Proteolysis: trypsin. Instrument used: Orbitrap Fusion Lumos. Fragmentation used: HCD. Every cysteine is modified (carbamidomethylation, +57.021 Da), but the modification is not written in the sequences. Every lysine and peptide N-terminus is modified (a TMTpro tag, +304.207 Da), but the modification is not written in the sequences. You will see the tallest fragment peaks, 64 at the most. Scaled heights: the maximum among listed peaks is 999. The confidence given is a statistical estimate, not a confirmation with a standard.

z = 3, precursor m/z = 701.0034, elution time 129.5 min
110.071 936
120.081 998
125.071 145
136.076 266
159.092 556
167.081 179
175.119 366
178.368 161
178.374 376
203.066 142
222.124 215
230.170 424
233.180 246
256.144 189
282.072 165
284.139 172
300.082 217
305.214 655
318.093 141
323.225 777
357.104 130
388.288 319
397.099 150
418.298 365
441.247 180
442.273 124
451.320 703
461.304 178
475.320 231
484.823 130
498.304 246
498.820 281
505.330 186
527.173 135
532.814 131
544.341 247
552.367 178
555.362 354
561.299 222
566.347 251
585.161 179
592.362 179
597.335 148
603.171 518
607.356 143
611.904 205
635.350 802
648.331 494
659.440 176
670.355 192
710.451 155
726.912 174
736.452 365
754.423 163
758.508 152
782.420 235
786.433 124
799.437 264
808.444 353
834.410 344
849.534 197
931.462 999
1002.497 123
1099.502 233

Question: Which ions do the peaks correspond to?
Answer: y(1) +R (175.12); y(5) (561.30); y(6) +S (648.33); y(7) +W (834.41); y(8) +P (931.46); y(9) +A (1002.50); b(1) +L (418.30); b(2) +G (475.32); b(3) +C (635.35); b(4) +F (782.42); b(7) +SDD (1099.50); a(3) (607.36); a(4) (754.42); SDD-H2O internal (300.08); SDD internal (318.09); imm. F (120.08); imm. W (159.09); tag ion (305.21)

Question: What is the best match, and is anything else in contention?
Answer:
  LGCFSDDAPWSGTLDR	high

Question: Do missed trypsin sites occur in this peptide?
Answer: None.

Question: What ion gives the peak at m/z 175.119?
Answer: You are looking at y(1) at m/z 175.119, which corresponds to the last residue (R), charge 1+.